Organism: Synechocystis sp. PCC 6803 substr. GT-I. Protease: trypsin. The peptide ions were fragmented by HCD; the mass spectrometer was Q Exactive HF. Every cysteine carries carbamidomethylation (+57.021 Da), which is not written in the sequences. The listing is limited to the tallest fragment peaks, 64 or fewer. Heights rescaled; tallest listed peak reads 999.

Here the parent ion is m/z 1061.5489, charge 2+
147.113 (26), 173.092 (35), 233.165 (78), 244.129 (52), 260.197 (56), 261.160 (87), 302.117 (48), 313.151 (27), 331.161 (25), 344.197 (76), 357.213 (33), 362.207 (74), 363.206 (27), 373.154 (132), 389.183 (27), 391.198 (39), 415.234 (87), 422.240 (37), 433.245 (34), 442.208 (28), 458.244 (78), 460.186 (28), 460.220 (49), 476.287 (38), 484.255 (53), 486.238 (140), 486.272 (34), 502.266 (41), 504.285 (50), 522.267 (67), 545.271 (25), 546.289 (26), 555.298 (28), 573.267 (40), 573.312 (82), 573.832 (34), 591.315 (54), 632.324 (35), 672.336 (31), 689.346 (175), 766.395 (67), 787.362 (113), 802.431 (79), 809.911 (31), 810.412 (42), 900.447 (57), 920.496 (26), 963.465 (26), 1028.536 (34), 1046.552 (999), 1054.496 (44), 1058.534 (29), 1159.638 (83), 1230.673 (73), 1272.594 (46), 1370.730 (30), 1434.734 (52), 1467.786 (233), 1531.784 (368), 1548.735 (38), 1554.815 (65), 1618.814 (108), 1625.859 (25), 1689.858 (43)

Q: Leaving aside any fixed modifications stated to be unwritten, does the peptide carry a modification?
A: Yes, modified as follows: oxidation on M9.

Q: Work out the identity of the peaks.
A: 147.113 y1 | 260.197 y2 | 632.324 y6 | 689.346 y7 | 802.431 y8 | 1046.552 y10 | 1159.638 y11 | 1230.673 y12 | 1434.734 y14 | 1531.784 y15 | 766.395 y15++ | 809.911 y16++ | 1689.858 y17 | 261.160 b2 | 362.207 b3 | 433.245 b4 | 504.285 b5 | 591.315 b6 | 963.465 b10 | 357.213 y3-H2O | 1028.536 y10-H2O | 1370.730 y14-CH4SO | 1467.786 y15-CH4SO | 1554.815 y16-CH4SO | 1625.859 y17-CH4SO | 344.197 b3-H2O | 415.234 b4-H2O | 486.272 b5-H2O | 1058.534 b11-H2O | 233.165 a2 | 476.287 a5 | 173.092 int TA | 244.129 int TAA | 302.117 int PGM[Oxidation] | 313.151 int ASPG | 331.161 int TAAS | 373.154 int PGM[Oxidation]A | 389.183 int GM[Oxidation]AI | 486.238 int PGM[Oxidation]AI | 810.412 y16++ M+1

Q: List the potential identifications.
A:
1) FLTAASPGM[Oxidation]AIPFLGGAEDIK (99%)

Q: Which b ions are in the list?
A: b2, b3, b4, b5, b6 and b10.

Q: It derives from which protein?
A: Hydroperoxy fatty acid reductase gpx1 (gpx1, P74250), residues 114 to 134.